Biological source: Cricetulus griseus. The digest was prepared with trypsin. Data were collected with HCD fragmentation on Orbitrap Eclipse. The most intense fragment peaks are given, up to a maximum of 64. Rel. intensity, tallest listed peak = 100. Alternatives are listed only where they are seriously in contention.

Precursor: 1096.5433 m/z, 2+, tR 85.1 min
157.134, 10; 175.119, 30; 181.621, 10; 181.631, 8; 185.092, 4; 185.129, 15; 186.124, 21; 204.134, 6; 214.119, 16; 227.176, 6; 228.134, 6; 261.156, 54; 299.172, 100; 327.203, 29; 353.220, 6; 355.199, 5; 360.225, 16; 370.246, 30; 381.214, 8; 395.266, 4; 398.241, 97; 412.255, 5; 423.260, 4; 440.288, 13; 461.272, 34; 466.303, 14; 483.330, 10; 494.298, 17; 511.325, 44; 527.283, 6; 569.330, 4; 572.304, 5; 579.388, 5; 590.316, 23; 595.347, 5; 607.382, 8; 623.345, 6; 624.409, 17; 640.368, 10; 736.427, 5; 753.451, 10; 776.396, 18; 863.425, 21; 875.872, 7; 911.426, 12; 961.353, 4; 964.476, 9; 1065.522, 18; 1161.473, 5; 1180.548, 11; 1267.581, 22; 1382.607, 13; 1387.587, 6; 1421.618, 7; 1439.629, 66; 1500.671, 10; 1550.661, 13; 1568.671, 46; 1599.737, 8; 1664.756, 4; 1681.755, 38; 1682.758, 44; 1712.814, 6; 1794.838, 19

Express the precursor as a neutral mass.
2191.072 Da = 2 × (m/z − 1.00728).

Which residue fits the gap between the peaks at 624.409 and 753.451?
That is a gap of 129.042, so it matches glutamate (E) (residue mass 129.043).

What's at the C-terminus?
K, that is, lysine.

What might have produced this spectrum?
1. AINVLLEGDSDTTSWETVGGK [99%]

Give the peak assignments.
- 204.134: y2
- 261.156: y3
- 360.225: y4
- 461.272: y5
- 590.316: y6
- 776.396: y7
- 863.425: y8
- 964.476: y9
- 1065.522: y10
- 1180.548: y11
- 1267.581: y12
- 1382.607: y13
- 1439.629: y14
- 1568.671: y15
- 1681.755: y16
- 1794.838: y17
- 185.129: b2
- 299.172: b3
- 398.241: b4
- 511.325: b5
- 624.409: b6
- 753.451: b7
- 186.124: y2-H2O
- 572.304: y6-H2O
- 1421.618: y14-H2O
- 1550.661: y15-H2O
- 381.214: b4-NH3
- 494.298: b5-NH3
- 607.382: b6-NH3
- 736.427: b7-NH3
- 157.134: a2
- 370.246: a4
- 483.330: a5
- 214.119: int. NV
- 227.176: int. LL
- 228.134: int. IN
- 327.203: int. INV
- 440.288: int. INVL
- 1682.758: y16 isotope

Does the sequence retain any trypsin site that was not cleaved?
No, none.